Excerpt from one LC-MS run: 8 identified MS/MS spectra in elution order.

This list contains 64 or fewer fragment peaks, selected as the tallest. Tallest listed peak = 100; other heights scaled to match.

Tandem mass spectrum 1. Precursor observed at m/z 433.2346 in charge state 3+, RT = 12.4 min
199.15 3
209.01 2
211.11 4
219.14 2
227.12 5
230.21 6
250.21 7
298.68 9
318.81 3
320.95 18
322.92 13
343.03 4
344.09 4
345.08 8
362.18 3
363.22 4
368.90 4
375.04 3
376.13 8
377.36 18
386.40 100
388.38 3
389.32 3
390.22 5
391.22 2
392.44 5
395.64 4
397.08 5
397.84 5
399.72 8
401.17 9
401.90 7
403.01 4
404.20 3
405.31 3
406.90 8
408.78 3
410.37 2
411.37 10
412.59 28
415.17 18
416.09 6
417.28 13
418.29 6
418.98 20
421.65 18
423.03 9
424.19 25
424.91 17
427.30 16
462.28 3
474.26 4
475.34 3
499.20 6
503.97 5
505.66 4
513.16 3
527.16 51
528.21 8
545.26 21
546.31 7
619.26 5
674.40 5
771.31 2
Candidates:
* (tmt)-C(cam)HPEAVTVR - 0.99
Molecular formula: C52[13C]4H93N16[15N]O16S
Bond coverage: 5 of 8
Protein's organism: Homo sapiens
Residues the ladder does not order: V6-R9
Assignments:
474.26 y4
545.26 y5
674.40 y6
771.31 y7
386.40 y7++
390.22 b1
527.16 b2
412.59 b5++
362.18 a1
377.36 b4++ or y7-H2O++
427.30 precursor-H2O+++
528.21 b2 M+1
546.31 y5 M+1

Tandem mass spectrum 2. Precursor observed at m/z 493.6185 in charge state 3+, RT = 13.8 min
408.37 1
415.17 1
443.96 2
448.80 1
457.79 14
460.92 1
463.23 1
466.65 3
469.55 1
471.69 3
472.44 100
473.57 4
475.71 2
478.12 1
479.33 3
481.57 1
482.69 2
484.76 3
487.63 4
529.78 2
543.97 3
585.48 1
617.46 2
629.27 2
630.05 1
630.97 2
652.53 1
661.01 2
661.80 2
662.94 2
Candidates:
* (tmt)-QLK(tmt)EEM(ox)AR - 0.90
Molecular formula: C57[13C]8H113N15[15N]2O19S
Bond coverage: 2 of 7
Protein's organism: Homo sapiens
Residues the ladder does not order: Q1-E4, M6-R8
Assignments:
479.33 b4++
543.97 b5++

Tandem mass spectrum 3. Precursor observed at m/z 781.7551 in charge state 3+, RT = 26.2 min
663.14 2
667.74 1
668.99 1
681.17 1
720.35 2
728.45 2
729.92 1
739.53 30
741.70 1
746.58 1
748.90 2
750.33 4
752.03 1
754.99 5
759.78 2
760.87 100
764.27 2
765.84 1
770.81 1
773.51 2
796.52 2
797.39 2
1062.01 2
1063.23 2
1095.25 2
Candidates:
* (tmt)-M(ox)IM(ox)DQEK(tmt)QEGVSTK(tmt) - 0.90
Molecular formula: C90[13C]12H174N21[15N]3O33S2
Bond coverage: 1 of 13
Protein's organism: Homo sapiens
Residues the ladder does not order: M1-D4, Q5-K14
Assignments:
796.52 y10++

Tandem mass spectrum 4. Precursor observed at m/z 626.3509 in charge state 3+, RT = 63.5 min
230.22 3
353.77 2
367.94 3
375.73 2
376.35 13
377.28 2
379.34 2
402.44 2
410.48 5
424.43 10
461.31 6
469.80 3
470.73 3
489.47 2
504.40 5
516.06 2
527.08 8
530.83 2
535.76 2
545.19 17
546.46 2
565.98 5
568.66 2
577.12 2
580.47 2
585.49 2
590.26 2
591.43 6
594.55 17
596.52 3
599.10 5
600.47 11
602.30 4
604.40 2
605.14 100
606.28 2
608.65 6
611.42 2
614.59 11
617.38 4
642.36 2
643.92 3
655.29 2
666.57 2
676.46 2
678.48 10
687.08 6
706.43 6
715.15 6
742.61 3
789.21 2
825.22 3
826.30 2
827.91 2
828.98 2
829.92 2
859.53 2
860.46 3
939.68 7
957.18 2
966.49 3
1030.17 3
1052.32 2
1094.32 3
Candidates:
* (tmt)-ESVPPSIIM(ox)SSQK(tmt) - 0.99
Molecular formula: C76[13C]8H143N17[15N]2O26S
Bond coverage: 7 of 12
Protein's organism: Homo sapiens
Residues the ladder does not order: E1-V3, P4-I7
Assignments:
376.35 y1
504.40 y2
591.43 y3
678.48 y4
469.80 y6++
545.19 b3
939.68 b7
527.08 b8++
600.47 b9++
643.92 b10++
742.61 b12-H2O++
377.28 y1 M+1

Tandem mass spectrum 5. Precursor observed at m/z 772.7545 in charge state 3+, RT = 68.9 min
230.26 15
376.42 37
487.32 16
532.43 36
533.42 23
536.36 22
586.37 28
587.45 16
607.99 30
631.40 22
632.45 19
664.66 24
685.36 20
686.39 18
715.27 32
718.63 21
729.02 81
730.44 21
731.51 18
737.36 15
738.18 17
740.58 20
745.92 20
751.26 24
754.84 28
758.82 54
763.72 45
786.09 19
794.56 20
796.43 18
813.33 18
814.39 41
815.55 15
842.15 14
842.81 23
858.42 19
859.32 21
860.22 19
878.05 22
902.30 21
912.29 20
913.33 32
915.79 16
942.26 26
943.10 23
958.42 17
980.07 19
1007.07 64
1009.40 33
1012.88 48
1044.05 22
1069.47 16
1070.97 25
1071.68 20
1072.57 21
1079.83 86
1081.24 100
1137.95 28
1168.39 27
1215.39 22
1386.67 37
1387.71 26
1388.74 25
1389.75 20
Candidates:
* (tmt)-QEIEQK(tmt)LEVQAEEER - 0.99
Molecular formula: C93[13C]8H168N24[15N]2O35
Bond coverage: 12 of 14
Protein's organism: Homo sapiens
Residues the ladder does not order: V9-Q10
Assignments:
730.44 y10++
794.56 y11++
859.32 y12++
915.79 y13++
980.07 y14++
487.32 b2
607.99 b6++
664.66 b7++
729.02 b8++
842.81 b10++
878.05 b11++
1007.07 b13++
1071.68 b14++

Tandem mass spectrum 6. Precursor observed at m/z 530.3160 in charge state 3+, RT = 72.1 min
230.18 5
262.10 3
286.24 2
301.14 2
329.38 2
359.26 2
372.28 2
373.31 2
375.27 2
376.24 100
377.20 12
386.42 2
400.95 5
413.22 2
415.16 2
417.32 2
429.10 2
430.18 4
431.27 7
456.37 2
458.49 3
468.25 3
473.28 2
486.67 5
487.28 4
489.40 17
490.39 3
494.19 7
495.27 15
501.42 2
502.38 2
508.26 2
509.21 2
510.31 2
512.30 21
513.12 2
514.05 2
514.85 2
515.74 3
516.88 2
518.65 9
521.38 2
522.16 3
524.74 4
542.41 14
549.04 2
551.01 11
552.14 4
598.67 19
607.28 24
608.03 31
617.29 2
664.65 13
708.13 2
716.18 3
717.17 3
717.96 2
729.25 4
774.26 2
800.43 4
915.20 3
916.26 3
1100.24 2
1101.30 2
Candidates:
* (tmt)-LLSADADGQIK(tmt) - 0.99
Molecular formula: C64[13C]8H123N15[15N]2O22
Bond coverage: 6 of 10
Protein's organism: Homo sapiens
Residues the ladder does not order: L1-D5
Assignments:
376.24 y1
489.40 y2
617.29 y3
729.25 b5
800.43 b6
400.95 b6++
458.49 b7++
551.01 b9++
607.28 b10++
359.26 y1-NH3
377.20 y1 M+1
490.39 y2 M+1

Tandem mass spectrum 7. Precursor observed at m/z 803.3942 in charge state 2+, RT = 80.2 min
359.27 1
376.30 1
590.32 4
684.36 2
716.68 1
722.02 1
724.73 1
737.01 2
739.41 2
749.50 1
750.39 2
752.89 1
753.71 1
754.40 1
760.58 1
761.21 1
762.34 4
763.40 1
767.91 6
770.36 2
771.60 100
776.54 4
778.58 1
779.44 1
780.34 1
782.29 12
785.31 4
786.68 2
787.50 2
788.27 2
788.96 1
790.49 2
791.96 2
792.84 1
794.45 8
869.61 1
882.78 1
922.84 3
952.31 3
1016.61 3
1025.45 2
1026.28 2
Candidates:
* (tmt)-TGSDFSM(ox)FEALR - 0.90
Molecular formula: C67[13C]4H109N16[15N]O23S
Bond coverage: 2 of 11
Protein's organism: Homo sapiens
Residues the ladder does not order: T1-D4, F5-S6, M7-R12
Assignments:
782.29 y6
1016.61 y8
590.32 b4
794.45 precursor-H2O++

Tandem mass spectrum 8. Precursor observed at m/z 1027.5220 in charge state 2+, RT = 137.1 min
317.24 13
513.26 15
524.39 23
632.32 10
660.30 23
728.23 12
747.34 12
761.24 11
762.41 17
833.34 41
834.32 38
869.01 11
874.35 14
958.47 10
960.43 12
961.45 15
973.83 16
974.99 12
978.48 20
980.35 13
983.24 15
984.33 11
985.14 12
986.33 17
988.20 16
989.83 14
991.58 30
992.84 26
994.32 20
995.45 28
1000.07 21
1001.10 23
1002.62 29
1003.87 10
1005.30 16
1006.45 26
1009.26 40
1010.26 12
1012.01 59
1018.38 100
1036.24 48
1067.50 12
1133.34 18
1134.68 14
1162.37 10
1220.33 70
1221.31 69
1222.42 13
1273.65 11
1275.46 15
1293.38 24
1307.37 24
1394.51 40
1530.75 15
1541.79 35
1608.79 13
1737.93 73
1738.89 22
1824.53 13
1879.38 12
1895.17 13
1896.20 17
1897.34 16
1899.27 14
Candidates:
* (tmt)-SPVFSSSDGSLWETVAR - 0.99
Molecular formula: C88[13C]4H141N22[15N]O30
Bond coverage: 11 of 16
Protein's organism: Homo sapiens
Residues the ladder does not order: P2-V3, W12-E13, T14-R17
Assignments:
761.24 y6
874.35 y7
961.45 y8
1133.34 y10
1220.33 y11
1307.37 y12
1394.51 y13
1541.79 y14
1737.93 y16
317.24 b1
513.26 b3
660.30 b4
747.34 b5
1036.24 b8
1293.38 b11
1608.79 b13
762.41 y14-H2O++
1162.37 b10-H2O
1275.46 b11-H2O
632.32 a4
1738.89 y16 M+1

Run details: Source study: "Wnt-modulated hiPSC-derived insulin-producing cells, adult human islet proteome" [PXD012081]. Source species: Homo sapiens. Conditions of this sample: run type: fraction series; material: hiPSC-derived pancreatic endocrine cells and adult pancreatic islets (mixed in TMT pool); extract: basic pH reversed-phase peptide fraction. The protease here was trypsin. Instrument and fragmentation method: Orbitrap Fusion, CID. MS2 resolution: low (0.5 m/z tolerance).